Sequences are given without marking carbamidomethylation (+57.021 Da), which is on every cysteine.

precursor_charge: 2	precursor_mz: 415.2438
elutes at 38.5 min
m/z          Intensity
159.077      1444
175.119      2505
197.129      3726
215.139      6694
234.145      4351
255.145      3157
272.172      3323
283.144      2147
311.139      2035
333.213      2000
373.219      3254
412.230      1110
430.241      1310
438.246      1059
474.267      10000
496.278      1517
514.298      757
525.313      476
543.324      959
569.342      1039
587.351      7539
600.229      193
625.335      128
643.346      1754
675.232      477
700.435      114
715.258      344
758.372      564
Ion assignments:
ion	m/z
y1 +R	175.119
y2 +P	272.172
y3 +T	373.219
y4 +T	474.267
y5 +L	587.351
y6 +L	700.435
y2-NH3	255.145
y5-H2O	569.342
a2	215.139
Proposed sequence: ELLTTPR, high
Modifications: none | Molecular formula: C36H64N10O12 | Theoretical neutral mass: 828.4705 Da | Source protein: Apolipoprotein B-100 (apoba, A0A1S3SQ44)

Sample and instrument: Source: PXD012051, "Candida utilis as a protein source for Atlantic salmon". The sample was sourced from Salmo salar. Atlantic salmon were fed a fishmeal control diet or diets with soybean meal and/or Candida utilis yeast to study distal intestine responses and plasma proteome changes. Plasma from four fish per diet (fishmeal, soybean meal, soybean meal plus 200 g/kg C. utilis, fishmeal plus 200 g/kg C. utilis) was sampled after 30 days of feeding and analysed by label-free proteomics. The sample: material: blood plasma. Enzyme used for proteolysis: trypsin. The instrument used was Q Exactive.